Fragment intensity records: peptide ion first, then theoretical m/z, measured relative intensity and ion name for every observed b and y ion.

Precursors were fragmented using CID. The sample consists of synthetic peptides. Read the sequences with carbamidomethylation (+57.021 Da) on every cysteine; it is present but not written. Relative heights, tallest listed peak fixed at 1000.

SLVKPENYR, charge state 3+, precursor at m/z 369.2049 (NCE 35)
  169.595|1 (y2++)
  175.119|20 (y1)
  201.123|217 (b2)
  226.616|1 (y3++)
  263.173|1 (b5++)
  291.138|7 (y4++)
  300.192|10 (b3)
  327.695|2 (b6++)
  338.182|4 (y2)
  339.664|6 (y5++)
  384.716|1 (b7++)
  403.711|64 (y6++)
  453.246|1000 (y7++)
  466.248|3 (b8++)
  509.788|27 (y8++)
  525.340|1 (b5)
  581.268|1 (y4)
  654.382|1 (b6)
  678.321|60 (y5)
  768.425|1 (b7)

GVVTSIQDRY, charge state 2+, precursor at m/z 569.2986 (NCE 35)
  182.081|106 (y1)
  256.166|189 (b3)
  338.182|135 (y2)
  347.680|3 (y5++)
  357.213|300 (b4)
  391.196|9 (y6++)
  441.719|137 (y7++)
  444.245|154 (b5)
  453.209|340 (y3)
  478.762|805 (b9++)
  491.254|1000 (y8++)
  557.329|303 (b6)
  581.268|709 (y4)
  685.388|129 (b7)
  694.352|450 (y5)
  781.384|700 (y6)
  800.415|88 (b8)
  882.432|789 (y7)
  956.516|447 (b9)
  981.500|181 (y8)

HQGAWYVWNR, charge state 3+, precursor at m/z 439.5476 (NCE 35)
  133.566|1 (b2++)
  145.085|1 (y2++)
  162.077|1 (b3++)
  175.119|15 (y1)
  197.595|4 (b4++)
  238.124|73 (y3++)
  266.125|10 (b2)
  287.658|292 (y4++)
  289.162|104 (y2)
  290.635|60 (b5++)
  323.146|5 (b3)
  369.190|157 (y5++)
  372.167|236 (b6++)
  394.183|42 (b4)
  421.701|912 (b7++)
  462.230|30 (y6++)
  475.241|1000 (y3)
  514.740|56 (b8++)
  526.259|4 (y8++)
  571.762|14 (b9++)
  574.310|450 (y4)
  580.263|151 (b5)
  590.288|4 (y9++)
  737.373|38 (y5)
  743.326|391 (b6)
  842.394|69 (b7)
  923.452|1 (y6)
  1028.474|1 (b8)

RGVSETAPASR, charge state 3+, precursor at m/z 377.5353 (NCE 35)
  157.103|1 (b3++)
  175.119|4 (y1)
  215.624|607 (y4++)
  251.143|48 (y5++)
  262.151|20 (y2)
  265.140|4 (b5++)
  301.666|34 (y6++)
  313.198|6 (b3)
  315.664|50 (b6++)
  333.188|87 (y3)
  351.182|433 (b7++)
  399.709|18 (b8++)
  400.230|18 (b4)
  430.241|1000 (y4)
  435.227|10 (b9++)
  459.238|2 (y9++)
  478.743|9 (b10++)
  487.749|1 (y10++)
  501.278|33 (y5)
  529.273|32 (b5)
  602.326|11 (y6)
  630.321|68 (b6)
  701.358|193 (b7)
  731.368|1 (y7)
  798.410|1 (b8)

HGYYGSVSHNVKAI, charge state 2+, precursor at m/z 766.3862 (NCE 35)
  331.234|105 (y3)
  426.188|65 (b8++)
  506.283|135 (y10++)
  521.214|177 (b4)
  544.345|232 (y5)
  551.739|387 (b10++)
  578.236|153 (b5)
  601.273|435 (b11++)
  665.268|1000 (b6)
  665.320|1000 (b12++)
  669.346|45 (y12++)
  681.404|157 (y6)
  700.839|148 (b13++)
  851.368|176 (b8)
  867.505|67 (y8)
  988.427|139 (b9)
  1011.558|127 (y10)
  1174.621|151 (y11)
  1201.538|163 (b11)
  1337.685|116 (y12)
  1394.706|62 (y13)

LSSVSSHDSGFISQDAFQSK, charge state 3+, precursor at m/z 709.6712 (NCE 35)
  201.123|11 (b2)
  234.145|107 (y2)
  255.140|10 (y4++)
  288.155|23 (b3)
  348.172|11 (y6++)
  349.677|24 (b7++)
  362.203|98 (y3)
  387.224|59 (b4)
  407.190|31 (b8++)
  412.201|64 (y7++)
  455.717|127 (y8++)
  474.256|62 (b5)
  479.217|34 (b10++)
  509.272|309 (y4)
  512.259|205 (y9++)
  552.751|404 (b11++)
  561.288|76 (b6)
  580.309|315 (y5)
  585.793|74 (y10++)
  609.293|632 (b12++)
  652.810|268 (b13++)
  695.336|611 (y6)
  715.333|9 (y13++)
  716.839|49 (b14++)
  774.352|378 (b15++)
  783.863|73 (y14++)
  809.871|115 (b16++)
  813.374|87 (b8)
  823.394|317 (y7)
  827.379|124 (y15++)
  870.895|283 (y16++)
  883.405|262 (b17++)
  900.406|143 (b9)
  910.427|1000 (y8)
  920.429|140 (y17++)
  947.434|589 (b18++)
  957.427|84 (b10)
  963.945|268 (y18++)
  990.950|193 (b19++)
  1007.461|189 (y19++)
  1023.511|193 (y9)
  1104.496|407 (b11)
  1170.579|17 (y10)
  1217.580|213 (b12)
  1227.600|14 (y11)
  1304.612|35 (b13)
  1314.632|11 (y12)
  1429.659|3 (y13)
  1432.670|3 (b14)

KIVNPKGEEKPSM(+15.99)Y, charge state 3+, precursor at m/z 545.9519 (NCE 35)
  171.131|1 (b3++)
  182.081|26 (y1)
  228.152|2 (b4++)
  242.186|18 (b2)
  321.152|1 (y5++)
  329.117|20 (y2)
  340.726|46 (b6++)
  341.255|46 (b3)
  369.237|6 (b7++)
  385.673|2 (y6++)
  416.149|10 (y3)
  433.758|25 (b8++)
  450.194|31 (y7++)
  455.298|39 (b4)
  478.705|17 (y8++)
  498.280|22 (b9++)
  513.201|232 (y4)
  552.350|29 (b5)
  562.327|37 (b10++)
  591.279|148 (y10++)
  610.854|11 (b11++)
  641.296|53 (y5)
  648.300|159 (y11++)
  654.370|45 (b12++)
  680.445|73 (b6)
  697.835|1000 (y12++)
  727.887|121 (b13++)
  737.467|46 (b7)
  754.377|757 (y13++)
  770.339|93 (y6)
  866.509|3 (b8)
  899.382|28 (y7)
  956.403|255 (y8)
  995.552|24 (b9)
  1084.498|4 (y9)
  1123.647|1 (b10)
  1181.551|31 (y10)
  1220.700|1 (b11)
  1295.594|2 (y11)
  1307.732|1 (b12)

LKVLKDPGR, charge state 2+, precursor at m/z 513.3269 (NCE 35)
  222.614|1 (y4++)
  227.673|8 (b4++)
  291.721|3 (b5++)
  329.193|1000 (y3)
  341.255|64 (b3)
  349.234|1 (b6++)
  392.737|45 (y7++)
  397.760|1 (b7++)
  426.271|10 (b8++)
  444.220|63 (y4)
  454.339|46 (b4)
  456.785|74 (y8++)
  572.315|73 (y5)
  582.434|120 (b5)
  685.399|133 (y6)
  697.461|383 (b6)
  784.468|174 (y7)
  794.513|37 (b7)
  851.535|5 (b8)
  912.562|1 (y8)